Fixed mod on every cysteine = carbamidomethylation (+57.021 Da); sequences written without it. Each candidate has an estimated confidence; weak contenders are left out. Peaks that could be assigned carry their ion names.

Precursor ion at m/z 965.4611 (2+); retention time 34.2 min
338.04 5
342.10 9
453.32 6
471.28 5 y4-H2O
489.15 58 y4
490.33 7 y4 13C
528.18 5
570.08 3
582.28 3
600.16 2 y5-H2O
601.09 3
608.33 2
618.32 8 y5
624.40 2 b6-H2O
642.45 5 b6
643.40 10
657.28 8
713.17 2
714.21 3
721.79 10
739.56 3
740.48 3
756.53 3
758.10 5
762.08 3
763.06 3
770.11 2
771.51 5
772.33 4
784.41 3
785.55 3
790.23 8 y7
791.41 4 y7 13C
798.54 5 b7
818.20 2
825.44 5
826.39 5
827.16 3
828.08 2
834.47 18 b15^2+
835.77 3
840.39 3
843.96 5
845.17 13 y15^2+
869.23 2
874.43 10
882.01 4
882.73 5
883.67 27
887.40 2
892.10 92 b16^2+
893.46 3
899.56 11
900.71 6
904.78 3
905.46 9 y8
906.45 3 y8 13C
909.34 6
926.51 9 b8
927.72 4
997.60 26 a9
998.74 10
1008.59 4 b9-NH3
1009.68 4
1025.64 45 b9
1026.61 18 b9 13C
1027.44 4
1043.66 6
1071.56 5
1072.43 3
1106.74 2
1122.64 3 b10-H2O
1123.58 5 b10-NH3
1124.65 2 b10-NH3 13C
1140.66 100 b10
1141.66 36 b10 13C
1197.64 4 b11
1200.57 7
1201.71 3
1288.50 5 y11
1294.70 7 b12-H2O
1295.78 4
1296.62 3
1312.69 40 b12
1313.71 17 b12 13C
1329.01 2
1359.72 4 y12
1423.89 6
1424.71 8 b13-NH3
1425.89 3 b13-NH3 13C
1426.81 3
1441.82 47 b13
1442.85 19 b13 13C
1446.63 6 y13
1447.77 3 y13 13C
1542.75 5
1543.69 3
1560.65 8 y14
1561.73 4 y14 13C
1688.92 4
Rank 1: IKKNSARQVN(deam)GDEPEDE
Assignment confidence: high, 98%
Modified residues: deamidation on N10
Elemental formula: C78H128N24O33
Calculated monoisotopic mass: 1928.9076 Da
Share of listed intensity explained: 69%
Cleavages seen: 14 of 16
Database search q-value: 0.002
Precursor neutral mass: 1928.908 Da
Order taken from the database: I1-K2, P14-E15

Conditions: Sample organism: Schizosaccharomyces pombe OY26. Sample conditions: strain: oy26; material: whole cell lysate; extract: in-gel digest with GluC. The proteins had been digested by Glu-C. Mass spectrometer: LTQ Orbitrap Elite. Fragmentation method: CID. Fragments were measured at unit resolution, so match them within 0.5 m/z.